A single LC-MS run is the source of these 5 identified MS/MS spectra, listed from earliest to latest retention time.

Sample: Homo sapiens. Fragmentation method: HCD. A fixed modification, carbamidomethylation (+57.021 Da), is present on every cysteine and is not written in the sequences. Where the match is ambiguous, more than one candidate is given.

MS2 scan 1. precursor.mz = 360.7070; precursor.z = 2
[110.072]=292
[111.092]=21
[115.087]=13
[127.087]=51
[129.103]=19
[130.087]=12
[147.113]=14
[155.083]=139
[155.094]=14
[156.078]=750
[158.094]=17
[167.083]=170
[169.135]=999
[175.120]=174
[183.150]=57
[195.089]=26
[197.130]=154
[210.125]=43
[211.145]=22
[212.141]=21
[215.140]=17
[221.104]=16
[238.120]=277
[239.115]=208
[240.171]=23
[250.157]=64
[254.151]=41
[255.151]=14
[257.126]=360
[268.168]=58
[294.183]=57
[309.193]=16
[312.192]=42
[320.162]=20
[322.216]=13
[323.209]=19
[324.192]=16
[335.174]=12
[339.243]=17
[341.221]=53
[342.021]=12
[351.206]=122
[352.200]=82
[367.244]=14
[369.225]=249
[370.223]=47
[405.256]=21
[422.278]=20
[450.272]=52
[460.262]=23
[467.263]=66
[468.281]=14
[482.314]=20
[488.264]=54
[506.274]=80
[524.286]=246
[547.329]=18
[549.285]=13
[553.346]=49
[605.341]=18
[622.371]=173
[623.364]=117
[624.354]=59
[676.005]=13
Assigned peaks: 156.078 is y1, 257.126 is y2, 467.263 is y4, 524.286 is y5, 197.130 is b2, 254.151 is b3, 351.206 is b4, 239.115 is y2-H2O, 352.200 is y3-H2O, 506.274 is y5-H2O, 605.341 is y6-H2O, 547.329 is b6-H2O, 169.135 is a2, 323.209 is a4, 127.087 is internal GP-CO, 155.083 is internal GP, 183.150 is internal PL-CO, 211.145 is internal PL, 215.140 is internal LT, 268.168 is internal GPL, 294.183 is internal PLT-H2O, 312.192 is internal PLT, 110.072 is immonium H
Possible identities:
1. PVGPLTH, probability 95%
Mods: none; Precursor error: +3.9 ppm

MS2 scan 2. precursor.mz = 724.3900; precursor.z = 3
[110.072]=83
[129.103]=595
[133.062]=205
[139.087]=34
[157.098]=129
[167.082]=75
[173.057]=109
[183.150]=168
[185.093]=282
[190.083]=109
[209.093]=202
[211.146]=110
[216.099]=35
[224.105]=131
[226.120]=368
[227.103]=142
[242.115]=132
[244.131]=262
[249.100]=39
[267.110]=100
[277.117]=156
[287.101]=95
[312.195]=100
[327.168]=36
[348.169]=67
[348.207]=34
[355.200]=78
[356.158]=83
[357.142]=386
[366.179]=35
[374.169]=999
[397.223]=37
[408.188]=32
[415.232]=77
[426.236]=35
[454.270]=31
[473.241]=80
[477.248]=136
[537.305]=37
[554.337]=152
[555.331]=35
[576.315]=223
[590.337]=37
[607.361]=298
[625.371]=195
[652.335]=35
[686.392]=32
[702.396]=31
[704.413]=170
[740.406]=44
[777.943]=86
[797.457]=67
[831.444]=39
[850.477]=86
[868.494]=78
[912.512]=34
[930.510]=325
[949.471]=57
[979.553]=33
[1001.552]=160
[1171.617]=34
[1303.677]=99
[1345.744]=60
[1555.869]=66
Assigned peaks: 133.062 is y1, 190.083 is y2, 277.117 is y3, 374.169 is y4, 473.241 is y5, 949.471 is y9, 1303.677 is y12, 652.335 is y12++, 244.131 is b2, 454.270 is b4, 797.457 is b7, 868.494 is b8, 173.057 is y2-NH3, 356.158 is y4-H2O, 357.142 is y4-NH3, 226.120 is b2-H2O, 227.103 is b2-NH3, 537.305 is b5-H2O, 850.477 is b8-H2O, 426.236 is b8-NH3++, 157.098 is internal PS-CO, 167.082 is internal PS-H2O, 183.150 is internal PL-CO, 185.093 is internal PS, 211.146 is internal PL, 216.099 is internal TN, 224.105 is internal PSG-H2O, 242.115 is internal PSG, 249.100 is internal HE-H2O, 267.110 is internal HE, 312.195 is internal PLT, 348.169 is internal HEV-H2O, 348.207 is internal PLH, 355.200 is internal PEK, 366.179 is internal HEV, 415.232 is internal TNKA, 477.248 is internal PLHE, 554.337 is internal PLTNK, 576.315 is internal PLHEV, 625.371 is internal PLTNKA, 702.396 is internal PEKPLH, 110.072 is immonium H
Possible identities:
1. KDPLTNKAPEKPLHEVPSGN, probability 99%
Mods: none; Precursor error: +4.6 ppm

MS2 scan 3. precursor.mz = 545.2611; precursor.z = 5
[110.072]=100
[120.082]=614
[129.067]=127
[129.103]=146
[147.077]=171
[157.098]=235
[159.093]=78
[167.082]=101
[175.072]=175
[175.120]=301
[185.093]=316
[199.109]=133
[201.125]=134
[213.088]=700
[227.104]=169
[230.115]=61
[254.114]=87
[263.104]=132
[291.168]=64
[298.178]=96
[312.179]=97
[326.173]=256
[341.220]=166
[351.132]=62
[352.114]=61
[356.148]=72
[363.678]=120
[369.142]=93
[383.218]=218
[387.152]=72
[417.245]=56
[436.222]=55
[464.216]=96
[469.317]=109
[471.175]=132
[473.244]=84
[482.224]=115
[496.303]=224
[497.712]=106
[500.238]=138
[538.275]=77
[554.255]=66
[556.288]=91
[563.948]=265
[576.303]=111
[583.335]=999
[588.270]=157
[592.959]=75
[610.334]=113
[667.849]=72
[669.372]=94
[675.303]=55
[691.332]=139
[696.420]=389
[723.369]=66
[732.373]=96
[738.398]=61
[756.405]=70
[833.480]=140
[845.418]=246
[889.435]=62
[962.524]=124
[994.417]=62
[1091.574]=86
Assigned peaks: 175.120 is y1, 312.179 is y2, 383.218 is y3, 496.303 is y4, 583.335 is y5, 696.420 is y6, 833.480 is y7, 417.245 is y7++, 962.524 is y8, 1091.574 is y9, 610.334 is y10++, 667.849 is y11++, 732.373 is y12++, 845.418 is y14++, 563.948 is y14+++, 592.959 is y15+++, 175.072 is b2, 387.152 is b4, 500.238 is b5, 723.369 is y12-H2O++, 254.114 is b3-H2O, 369.142 is b4-H2O, 482.224 is b5-H2O, 147.077 is a2, 157.098 is internal SP-CO, 167.082 is internal SP-H2O, 185.093 is internal SP, 199.109 is internal PE-CO, 201.125 is internal IS, 213.088 is internal PD, 227.104 is internal PE, 263.104 is internal FD, 326.173 is internal PDI, 356.148 is internal PEE, 471.175 is internal PEED, 473.244 is internal PDIF, 588.270 is internal PDIFD, 675.303 is internal PDIFDS, 110.072 is immonium H, 120.082 is immonium F
Possible identities:
1. SSPDIFDSPSPEEDKEEHISLAHR, probability 99%
Mods: none; Precursor error: +6.3 ppm

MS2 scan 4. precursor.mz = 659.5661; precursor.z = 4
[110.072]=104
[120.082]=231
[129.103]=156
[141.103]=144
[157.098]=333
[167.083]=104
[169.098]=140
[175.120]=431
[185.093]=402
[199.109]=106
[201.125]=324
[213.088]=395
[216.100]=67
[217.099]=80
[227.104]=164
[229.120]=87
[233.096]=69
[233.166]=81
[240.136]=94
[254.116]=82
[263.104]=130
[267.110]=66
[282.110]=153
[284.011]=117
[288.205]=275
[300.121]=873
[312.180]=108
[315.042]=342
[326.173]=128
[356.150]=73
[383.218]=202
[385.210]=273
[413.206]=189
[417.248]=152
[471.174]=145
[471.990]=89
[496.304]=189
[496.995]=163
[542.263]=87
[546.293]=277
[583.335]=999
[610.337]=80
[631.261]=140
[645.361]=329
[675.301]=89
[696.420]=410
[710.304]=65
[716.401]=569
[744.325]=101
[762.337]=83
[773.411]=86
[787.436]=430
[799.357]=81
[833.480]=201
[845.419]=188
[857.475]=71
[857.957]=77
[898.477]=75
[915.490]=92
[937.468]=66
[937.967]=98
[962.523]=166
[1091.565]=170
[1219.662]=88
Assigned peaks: 175.120 is y1, 312.180 is y2, 383.218 is y3, 496.304 is y4, 583.335 is y5, 696.420 is y6, 833.480 is y7, 417.248 is y7++, 962.523 is y8, 1091.565 is y9, 1219.662 is y10, 610.337 is y10++, 845.419 is y14++, 937.468 is y16++, 185.093 is b2, 300.121 is b3, 413.206 is b4, 675.301 is b6, 762.337 is b7, 167.083 is b2-H2O, 282.110 is b3-H2O, 542.263 is b5-H2O, 744.325 is b7-H2O, 157.098 is a2, 385.210 is a4, 199.109 is internal PE-CO, 201.125 is internal IS, 213.088 is internal PD, 227.104 is internal PE, 229.120 is internal DI, 263.104 is internal FD, 267.110 is internal EH, 326.173 is internal PDI, 356.150 is internal PEE, 471.174 is internal PEED, 110.072 is immonium H, 120.082 is immonium F, 937.967 is y16++ 13C
Possible identities:
1. SPDIFDSPSPEEDKEEHISLAHR, probability 99%
Mods: none; Precursor error: +5.9 ppm

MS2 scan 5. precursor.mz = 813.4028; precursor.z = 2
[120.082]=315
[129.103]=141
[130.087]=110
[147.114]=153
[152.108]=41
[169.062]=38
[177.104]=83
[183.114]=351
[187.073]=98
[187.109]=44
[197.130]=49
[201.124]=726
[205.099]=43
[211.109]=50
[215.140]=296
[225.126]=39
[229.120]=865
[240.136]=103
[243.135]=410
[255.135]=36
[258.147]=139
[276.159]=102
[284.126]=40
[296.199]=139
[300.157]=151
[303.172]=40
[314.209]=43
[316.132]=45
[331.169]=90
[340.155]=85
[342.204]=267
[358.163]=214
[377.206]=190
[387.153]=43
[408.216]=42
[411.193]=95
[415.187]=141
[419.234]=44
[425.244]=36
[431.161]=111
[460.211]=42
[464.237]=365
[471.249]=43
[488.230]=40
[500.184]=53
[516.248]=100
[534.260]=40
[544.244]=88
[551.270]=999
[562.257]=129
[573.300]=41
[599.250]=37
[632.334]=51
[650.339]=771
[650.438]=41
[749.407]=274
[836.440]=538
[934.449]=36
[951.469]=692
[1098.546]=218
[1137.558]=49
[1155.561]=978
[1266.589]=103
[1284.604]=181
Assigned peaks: 147.114 is y1, 276.159 is y2, 377.206 is y3, 464.237 is y4, 551.270 is y5, 650.339 is y6, 749.407 is y7, 836.440 is y8, 951.469 is y9, 1098.546 is y10, 1155.561 is y11, 1284.604 is y12, 229.120 is b2, 342.204 is b3, 471.249 is b4, 129.103 is y1-H2O, 130.087 is y1-NH3, 258.147 is y2-H2O, 632.334 is y6-H2O, 934.449 is y9-NH3, 1137.558 is y11-H2O, 1266.589 is y12-H2O, 211.109 is b2-H2O, 201.124 is a2, 314.209 is a3, 169.062 is internal EG-H2O, 177.104 is internal GF-CO, 187.073 is internal EG, 187.109 is internal SV, 205.099 is internal GF, 215.140 is internal LE-CO, 225.126 is internal LE-H2O, 243.135 is internal LE, 300.157 is internal LEG, 340.155 is internal DLE-H2O, 358.163 is internal DLE, 415.187 is internal DLEG, 120.082 is immonium F
Possible identities:
1. IDLEGFDSVVSSTEK, probability 99%
Mods: none; Precursor error: +4.8 ppm